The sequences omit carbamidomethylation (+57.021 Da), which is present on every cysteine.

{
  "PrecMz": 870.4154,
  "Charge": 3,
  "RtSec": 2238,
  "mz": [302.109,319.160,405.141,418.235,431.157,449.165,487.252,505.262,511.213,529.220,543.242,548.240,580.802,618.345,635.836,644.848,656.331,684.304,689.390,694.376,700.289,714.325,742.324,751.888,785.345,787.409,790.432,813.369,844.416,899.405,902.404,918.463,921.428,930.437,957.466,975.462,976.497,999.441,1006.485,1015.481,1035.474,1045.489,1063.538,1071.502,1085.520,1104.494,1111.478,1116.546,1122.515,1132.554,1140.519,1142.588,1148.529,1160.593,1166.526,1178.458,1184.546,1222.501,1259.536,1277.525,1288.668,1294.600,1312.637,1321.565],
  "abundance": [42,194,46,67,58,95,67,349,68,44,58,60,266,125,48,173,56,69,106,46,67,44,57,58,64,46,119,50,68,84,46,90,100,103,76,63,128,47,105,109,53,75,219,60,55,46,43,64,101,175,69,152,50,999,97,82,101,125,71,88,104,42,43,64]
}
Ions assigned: {"319.160": "y3", "418.235": "y4", "449.165": "b4-H2O", "487.252": "y5-H2O", "505.262": "y5", "543.242": "internal-PSGETA", "580.802": "y12(2+)", "618.345": "y6", "635.836": "y13-H2O(2+)", "644.848": "y13(2+)", "689.390": "y7", "694.376": "y14(2+)", "751.888": "y15(2+)", "787.409": "y16(2+)", "790.432": "y8", "921.428": "y18-H2O(2+)", "930.437": "y18(2+)", "976.497": "y10", "1006.485": "y20-H2O(2+)", "1015.481": "y20(2+)", "1063.538": "y11", "1142.588": "y12-H2O", "1160.593": "y12", "1222.501": "b11", "1288.668": "y13", "1321.565": "b12"}
Best match: YDSTLGIFDADVKPSGETAISVDGK and an aluminium ion in place of three protons (+23.958 Da), position not fixed by the fragments (prob. 0.90)

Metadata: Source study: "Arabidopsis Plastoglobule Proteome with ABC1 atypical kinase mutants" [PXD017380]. Species sampled: Arabidopsis thaliana. Sample conditions: strain: Col-0; time: 2.5 weeks growth; medium: soil, 16 hour photoperiod. The proteins underwent trypsin digestion. Instrument for these spectra: Q Exactive.